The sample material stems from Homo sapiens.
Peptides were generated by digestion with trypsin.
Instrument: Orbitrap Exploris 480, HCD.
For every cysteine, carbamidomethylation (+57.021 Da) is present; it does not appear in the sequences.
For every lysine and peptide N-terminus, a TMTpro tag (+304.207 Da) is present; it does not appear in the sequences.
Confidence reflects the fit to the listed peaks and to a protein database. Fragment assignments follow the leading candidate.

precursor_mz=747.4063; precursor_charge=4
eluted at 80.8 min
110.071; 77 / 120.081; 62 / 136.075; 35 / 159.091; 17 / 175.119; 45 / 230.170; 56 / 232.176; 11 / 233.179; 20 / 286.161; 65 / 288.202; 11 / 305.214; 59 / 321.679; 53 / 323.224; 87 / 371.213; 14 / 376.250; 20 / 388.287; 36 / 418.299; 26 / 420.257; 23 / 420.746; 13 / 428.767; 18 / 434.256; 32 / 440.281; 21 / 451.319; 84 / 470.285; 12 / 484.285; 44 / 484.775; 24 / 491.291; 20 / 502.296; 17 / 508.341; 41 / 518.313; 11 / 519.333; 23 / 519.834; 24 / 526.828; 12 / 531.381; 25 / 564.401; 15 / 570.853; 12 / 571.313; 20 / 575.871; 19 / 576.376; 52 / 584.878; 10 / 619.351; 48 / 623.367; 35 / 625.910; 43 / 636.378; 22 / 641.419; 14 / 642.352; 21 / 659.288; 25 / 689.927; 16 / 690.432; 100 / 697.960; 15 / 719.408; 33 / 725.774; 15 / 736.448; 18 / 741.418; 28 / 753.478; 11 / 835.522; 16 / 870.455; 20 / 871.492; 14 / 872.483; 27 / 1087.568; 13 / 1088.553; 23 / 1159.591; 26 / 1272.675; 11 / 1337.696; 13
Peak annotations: 451.319 -> y1; 508.341 -> y2; 623.367 -> y3; 736.448 -> y4; 584.878 -> y5^2+; 641.419 -> y6^2+; 697.960 -> y7^2+; 835.522 -> y9^2+; 434.256 -> b1; 571.313 -> b2; 286.161 -> b2^2+; 642.352 -> b3; 321.679 -> b3^2+; 741.418 -> b4; 371.213 -> b4^2+; 870.455 -> b5; 659.288 -> b9^2+; 575.871 -> y5-18^2+; 753.478 -> y8-17^2+; 110.071 -> imm H; 120.081 -> imm F; 305.214 -> whole tag
Peptide: EHAVEGDCDFQLLKLDGK [99%]
Modifications: only the fixed ones | Molecular formula: C113[13C]21H215N27[15N]6O40S | Calculated monoisotopic mass: 2985.6051 Da | Precursor mass error: -3.0 ppm | Explained intensity: 39% | Backbone bonds with an ion: 13 of 17 | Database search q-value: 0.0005 | Source protein: Alpha-2-HS-glycoprotein (AHSG, P02765) | Residues: 107-124 | Observed mass: 2985.596 Da | Residues whose order the peaks leave open: G6-D9, F10-Q11